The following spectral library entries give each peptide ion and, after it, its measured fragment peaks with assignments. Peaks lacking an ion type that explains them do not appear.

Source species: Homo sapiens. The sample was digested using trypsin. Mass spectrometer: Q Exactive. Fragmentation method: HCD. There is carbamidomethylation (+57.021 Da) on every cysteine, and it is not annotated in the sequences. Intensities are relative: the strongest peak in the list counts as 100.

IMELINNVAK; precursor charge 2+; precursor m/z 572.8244
102.056	16	Imm-E
104.054	19	Imm-M
129.103	27	y1-H2O
130.087	25	y1-NH3
147.113	28	y1
217.137	100	a2
218.150	8	y2
245.133	25	b2
317.218	6	y3
328.164	7	internal-NNV
342.176	7	internal-INN
374.176	19	b3
431.264	5	y4
441.248	6	internal-INNV
545.306	32	y5
658.390	34	y6
771.475	23	y7
900.512	36	y8
1031.553	21	y9
Confidence in the match: 0.99